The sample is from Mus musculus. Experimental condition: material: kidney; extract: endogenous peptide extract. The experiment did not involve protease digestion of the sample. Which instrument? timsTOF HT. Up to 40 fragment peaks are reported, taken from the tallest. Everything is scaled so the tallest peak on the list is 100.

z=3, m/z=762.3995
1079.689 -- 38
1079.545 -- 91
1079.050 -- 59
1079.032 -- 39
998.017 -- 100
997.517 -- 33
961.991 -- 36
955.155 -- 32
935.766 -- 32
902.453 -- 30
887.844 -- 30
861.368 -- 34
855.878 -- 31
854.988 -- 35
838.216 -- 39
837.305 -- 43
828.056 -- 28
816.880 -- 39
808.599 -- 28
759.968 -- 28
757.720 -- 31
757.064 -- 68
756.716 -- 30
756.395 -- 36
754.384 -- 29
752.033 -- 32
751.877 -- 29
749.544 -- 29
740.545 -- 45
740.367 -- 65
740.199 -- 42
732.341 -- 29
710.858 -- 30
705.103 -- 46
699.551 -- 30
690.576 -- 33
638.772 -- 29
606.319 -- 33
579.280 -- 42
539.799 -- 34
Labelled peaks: {"y9^2+": 539.799, "b5": 579.280, "prec-18^3+": 756.395, "b16-17^2+": 902.453, "y17^2+": 961.991, "y18^2+": 997.517, "y19^2+": 1079.050, "y19^2+ M+1": 1079.545}
Peptide call: KYASETLQAQSEEAKRLLGY
Reliability: 90%
Also possible: n/a
PTMs: none; Elemental formula: C100H161N27O34; Monoisotopic mass: 2284.1699 Da; Precursor error: +2.9 ppm; Intensity explained: 23%; Cleavages seen: 5 of 19; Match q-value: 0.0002; Source protein: Pre-mRNA-splicing factor ISY1 homolog (Isy1, Q69ZQ2); Position in protein: 266-285